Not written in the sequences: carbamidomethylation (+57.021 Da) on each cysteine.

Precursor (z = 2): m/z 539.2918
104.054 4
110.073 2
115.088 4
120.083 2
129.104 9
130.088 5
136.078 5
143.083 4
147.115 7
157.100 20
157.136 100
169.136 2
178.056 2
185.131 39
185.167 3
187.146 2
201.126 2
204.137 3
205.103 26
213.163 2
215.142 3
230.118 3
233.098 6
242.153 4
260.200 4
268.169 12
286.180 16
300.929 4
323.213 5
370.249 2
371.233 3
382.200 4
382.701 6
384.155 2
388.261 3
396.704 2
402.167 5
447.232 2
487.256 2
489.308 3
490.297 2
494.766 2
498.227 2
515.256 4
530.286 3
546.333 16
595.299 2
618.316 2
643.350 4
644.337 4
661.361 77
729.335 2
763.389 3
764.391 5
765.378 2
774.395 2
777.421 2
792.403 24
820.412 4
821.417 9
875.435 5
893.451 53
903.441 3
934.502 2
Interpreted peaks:
147.115 y1
260.200 y2
388.261 y3
489.308 y4
546.333 y5
661.361 y6
792.403 y7
396.704 y7++
893.451 y8
447.232 y8++
185.131 b2
286.180 b3
129.104 y1-H2O
130.088 y1-NH3
370.249 y3-H2O
371.233 y3-NH3
643.350 y6-H2O
644.337 y6-NH3
774.395 y7-H2O
875.435 y8-H2O
494.766 y9-H2O++
268.169 b3-H2O
157.136 a2
530.286 precursor-H2O++
187.146 internal-IT-CO
205.103 internal-TM-CO
215.142 internal-IT
230.118 internal-TQ
233.098 internal-TM
242.153 internal-QL
402.167 internal-N[Deamidated]GTQ
104.054 imm. M
Proposed peptide: AITMN[Deamidated]GTQLK, probability 0.99
Modifications: deamidation on N5
Theoretical neutral mass: 1076.5536 Da
Explained intensity: 79%
Cleavages seen: 8 of 9
Observed mass: 1076.569 Da
Order taken from the database: A1-I2

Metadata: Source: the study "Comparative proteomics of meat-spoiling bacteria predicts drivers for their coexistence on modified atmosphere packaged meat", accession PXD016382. Experimental condition: material: bacterial cells; medium: meat simulation medium; time: exponential growth phase. Enzyme used for proteolysis: trypsin. Instrument: Q Exactive HF-X (fragmentation by HCD).